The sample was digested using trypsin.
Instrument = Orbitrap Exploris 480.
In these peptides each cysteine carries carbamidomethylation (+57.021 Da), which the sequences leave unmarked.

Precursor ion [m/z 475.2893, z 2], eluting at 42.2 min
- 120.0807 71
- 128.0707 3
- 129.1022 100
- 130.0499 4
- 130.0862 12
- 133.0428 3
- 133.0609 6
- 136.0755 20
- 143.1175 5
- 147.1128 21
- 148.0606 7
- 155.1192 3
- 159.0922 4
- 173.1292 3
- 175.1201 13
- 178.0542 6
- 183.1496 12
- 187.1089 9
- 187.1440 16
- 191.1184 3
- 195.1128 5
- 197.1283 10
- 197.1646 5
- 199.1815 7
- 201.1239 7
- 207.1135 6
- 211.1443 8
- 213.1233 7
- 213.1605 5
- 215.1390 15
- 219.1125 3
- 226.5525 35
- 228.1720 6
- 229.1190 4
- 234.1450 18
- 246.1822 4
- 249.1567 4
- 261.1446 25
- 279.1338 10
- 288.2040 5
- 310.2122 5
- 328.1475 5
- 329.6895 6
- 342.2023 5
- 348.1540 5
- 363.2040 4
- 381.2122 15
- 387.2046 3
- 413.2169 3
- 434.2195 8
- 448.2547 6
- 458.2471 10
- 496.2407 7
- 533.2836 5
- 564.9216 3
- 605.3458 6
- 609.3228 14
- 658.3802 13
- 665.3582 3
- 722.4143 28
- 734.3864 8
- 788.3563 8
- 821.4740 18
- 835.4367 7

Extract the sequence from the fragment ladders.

Converting the precursor at m/z 475.2893 (2+) to neutral mass gives 948.564 Da.

y ions in order from the C-terminus, measured from water plus a proton (19.018):
y1 147.1128: +128.0950 = K
y2 234.1450: +87.0322 = S
y3 381.2122: +147.0672 = F
y4 496.2407: +115.0285 = D
y5 609.3228: +113.0821 = L/I
y6 722.4143: +113.0915 = L/I
y7 821.4740: +99.0597 = V
Subtracting the last y ion from MH+: 128.10 = K

The peptide in the match is KVILDFSK, at 948.564 Da by calculation. The steps do not tell L from I, so the letters chosen there are not shown by the ladders.

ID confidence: secure, 99%
Marked peaks:
120.08 → Imm-F
129.10 → y1-H2O
130.09 → y1-NH3
147.11 → y1
211.14 → b2-NH3
228.17 → b2
234.15 → y2
342.20 → internal ILD
363.20 → y3-H2O
381.21 → y3
496.24 → y4
609.32 → y5
722.41 → y6
821.47 → y7